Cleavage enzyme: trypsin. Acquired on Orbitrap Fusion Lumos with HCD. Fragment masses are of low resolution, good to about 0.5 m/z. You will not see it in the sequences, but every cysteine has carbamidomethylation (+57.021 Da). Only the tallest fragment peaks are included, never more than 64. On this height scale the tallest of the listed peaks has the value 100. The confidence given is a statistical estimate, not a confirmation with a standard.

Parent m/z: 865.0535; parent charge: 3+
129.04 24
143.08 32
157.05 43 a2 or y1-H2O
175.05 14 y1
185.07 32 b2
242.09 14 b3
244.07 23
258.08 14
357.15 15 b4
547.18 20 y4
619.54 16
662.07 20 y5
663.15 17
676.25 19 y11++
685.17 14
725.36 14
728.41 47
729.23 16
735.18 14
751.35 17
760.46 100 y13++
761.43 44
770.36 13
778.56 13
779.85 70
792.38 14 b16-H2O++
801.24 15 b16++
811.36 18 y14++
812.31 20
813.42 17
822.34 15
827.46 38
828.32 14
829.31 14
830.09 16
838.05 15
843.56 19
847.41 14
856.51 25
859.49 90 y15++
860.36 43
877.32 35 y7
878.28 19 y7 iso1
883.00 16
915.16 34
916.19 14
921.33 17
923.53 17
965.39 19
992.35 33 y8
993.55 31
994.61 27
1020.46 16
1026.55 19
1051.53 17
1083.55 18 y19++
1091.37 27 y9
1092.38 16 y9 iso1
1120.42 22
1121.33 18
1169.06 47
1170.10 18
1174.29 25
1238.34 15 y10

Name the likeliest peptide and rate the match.
ALGDADGM[+15.9949]EPTPAIM[+15.9949]VDSKDENER - almost certain